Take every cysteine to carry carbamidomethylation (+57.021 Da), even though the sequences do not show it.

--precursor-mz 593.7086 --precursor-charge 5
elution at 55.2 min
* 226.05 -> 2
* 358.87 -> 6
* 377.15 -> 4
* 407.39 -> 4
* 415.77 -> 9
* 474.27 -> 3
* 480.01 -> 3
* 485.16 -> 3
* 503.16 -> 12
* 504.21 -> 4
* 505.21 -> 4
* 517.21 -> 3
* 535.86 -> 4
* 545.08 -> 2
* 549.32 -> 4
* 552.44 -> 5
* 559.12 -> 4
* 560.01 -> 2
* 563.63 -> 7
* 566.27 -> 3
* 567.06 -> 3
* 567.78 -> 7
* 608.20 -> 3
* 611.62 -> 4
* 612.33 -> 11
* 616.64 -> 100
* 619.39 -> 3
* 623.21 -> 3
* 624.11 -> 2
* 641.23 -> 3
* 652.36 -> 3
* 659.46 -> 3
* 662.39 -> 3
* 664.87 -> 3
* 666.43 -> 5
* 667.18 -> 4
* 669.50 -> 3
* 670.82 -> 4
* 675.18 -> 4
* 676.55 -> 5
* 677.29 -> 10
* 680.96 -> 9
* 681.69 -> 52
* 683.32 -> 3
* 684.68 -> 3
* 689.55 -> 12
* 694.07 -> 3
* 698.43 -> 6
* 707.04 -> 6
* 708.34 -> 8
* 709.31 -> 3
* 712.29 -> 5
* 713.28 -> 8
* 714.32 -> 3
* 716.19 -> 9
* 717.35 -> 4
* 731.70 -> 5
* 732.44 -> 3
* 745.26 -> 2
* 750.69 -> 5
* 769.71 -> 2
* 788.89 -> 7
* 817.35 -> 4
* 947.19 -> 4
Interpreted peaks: y3 (377.15), y7++ (415.77), b5 (503.16), b5 13C (504.21), y4 (505.21), y5 (619.39), y6 (716.19), y6 13C (717.35)
Sequence: DKGSDVGLKNCIRAKISYENPNKAMR [90%]
PTMs: only the fixed ones; Elemental formula: C124H210N40O40S2; Error: -0.1 ppm; Matched intensity: 11%; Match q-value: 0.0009; Neutral mass: 2963.507 Da; Order taken from the database: D1-D5, V6-E19, A24-R26

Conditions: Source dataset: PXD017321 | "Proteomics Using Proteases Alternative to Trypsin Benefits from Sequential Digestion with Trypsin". In terms of species, the sample is from Schizosaccharomyces pombe OY26. Sample details: strain: oy26; material: whole cell lysate; extract: in-gel digest with AspN. Digest: Asp-N. Instrument = LTQ Orbitrap Elite; fragmentation = CID. Low-resolution MS/MS; allow 0.5 m/z on fragment masses.